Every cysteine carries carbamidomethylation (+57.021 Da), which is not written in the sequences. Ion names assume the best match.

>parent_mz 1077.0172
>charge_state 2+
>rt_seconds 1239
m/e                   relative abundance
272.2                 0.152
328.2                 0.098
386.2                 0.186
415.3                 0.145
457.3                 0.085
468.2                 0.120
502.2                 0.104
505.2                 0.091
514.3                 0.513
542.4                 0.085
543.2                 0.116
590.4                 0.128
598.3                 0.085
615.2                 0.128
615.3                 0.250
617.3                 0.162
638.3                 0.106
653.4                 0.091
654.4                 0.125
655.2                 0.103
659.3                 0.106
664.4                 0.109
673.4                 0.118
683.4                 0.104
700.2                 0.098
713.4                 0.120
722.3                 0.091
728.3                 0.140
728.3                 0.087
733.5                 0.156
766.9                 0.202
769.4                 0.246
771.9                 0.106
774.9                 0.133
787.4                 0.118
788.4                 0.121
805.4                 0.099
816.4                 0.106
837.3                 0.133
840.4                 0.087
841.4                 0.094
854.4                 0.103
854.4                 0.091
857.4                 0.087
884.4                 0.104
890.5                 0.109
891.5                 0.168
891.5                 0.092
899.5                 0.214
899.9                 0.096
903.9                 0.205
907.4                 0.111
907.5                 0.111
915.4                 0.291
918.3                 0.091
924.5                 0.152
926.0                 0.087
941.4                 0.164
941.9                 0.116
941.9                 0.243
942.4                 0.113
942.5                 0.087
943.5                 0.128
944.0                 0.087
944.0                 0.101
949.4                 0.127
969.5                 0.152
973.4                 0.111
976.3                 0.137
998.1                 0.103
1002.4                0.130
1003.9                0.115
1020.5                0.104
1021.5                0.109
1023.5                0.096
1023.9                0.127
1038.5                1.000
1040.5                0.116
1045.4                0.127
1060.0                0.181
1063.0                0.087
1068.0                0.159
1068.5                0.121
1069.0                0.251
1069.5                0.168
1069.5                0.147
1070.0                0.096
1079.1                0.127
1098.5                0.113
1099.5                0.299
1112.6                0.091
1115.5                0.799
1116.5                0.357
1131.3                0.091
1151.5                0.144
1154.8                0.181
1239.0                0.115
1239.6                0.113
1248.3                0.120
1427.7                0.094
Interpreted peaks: 542.4: y5; 854.4: y8; 941.4: y9; 1038.5: y10; 1151.5: y11; 884.4: y17^2; 998.1: y19^2; 272.2: b3; 386.2: b4; 514.3: b5; 615.3: b6; 787.4: b8; 915.4: b9; 1002.4: b10; 1115.5: b11; 1427.7: b14; 924.5: y9-NH3; 1020.5: y10-H2O; 1021.5: y10-NH3; 598.3: b6-NH3; 654.4: b7-H2O; 769.4: b8-H2O; 1098.5: b11-NH3; 1068.0: p-H2O^2; 1116.5: b11 13C
First choice: TGINQTGDQSLPSKPSSVSSY
Posterior probability: 99%
Close rivals: none
Mods: none
Molecular formula: C90H145N25O36
Monoisotopic mass: 2152.0284 Da
Precursor error: -4.0 ppm
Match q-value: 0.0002
Protein: Isoform 2 of Protein kinase C and casein kinase substrate in neurons protein 2 (PACSIN2, Q9UNF0-2)
Location: 327-347
Measured neutral mass: 2152.020 Da
Order not shown by the fragments: T1-G2, G7-D8, P15-S16, S17-Y21

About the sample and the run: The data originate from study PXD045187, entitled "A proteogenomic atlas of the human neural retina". Biological source: Homo sapiens. Proteogenomic atlas of the healthy human neural retina, combining long-read RNA sequencing, whole-genome sequencing and shotgun proteomics to find novel transcript and protein isoforms. Neural retina from three donors without visual impairment was digested with several proteases to maximise coverage and searched against a custom database of predicted novel open reading frames. The sample: material: neural retina; clinical group: healthy (no visual impairment). Digested with chymotrypsin. Analysis was carried out on timsTOF Pro 2. Low-resolution MS/MS; allow 0.5 m/z on fragment masses.